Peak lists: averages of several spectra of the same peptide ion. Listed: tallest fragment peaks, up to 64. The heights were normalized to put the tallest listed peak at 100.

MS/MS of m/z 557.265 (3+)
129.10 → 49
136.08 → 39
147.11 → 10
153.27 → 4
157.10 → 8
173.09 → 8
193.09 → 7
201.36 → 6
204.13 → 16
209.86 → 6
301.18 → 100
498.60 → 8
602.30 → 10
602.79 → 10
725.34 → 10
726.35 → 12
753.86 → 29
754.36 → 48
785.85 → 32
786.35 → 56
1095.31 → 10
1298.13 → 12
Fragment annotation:
a2: 129.10
Y immonium: 136.08
y1: 147.11
b2: 157.10
y2: 204.13
y3: 301.18
y9^2: 602.30
y9^2 isotope: 602.79
y12-CH4SO^2: 753.86
y12-CH4SO^2 isotope: 754.36
y12^2: 785.85
y12^2 isotope: 786.35
Best candidate: VGYM(ox)HW(ox)YQQK(ox)PGK (low); else VGYM(ox)H(ox)WYQQK(ox)PGK (very low)
Localization is not certain.

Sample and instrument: MS2 fragmentation method: HCD.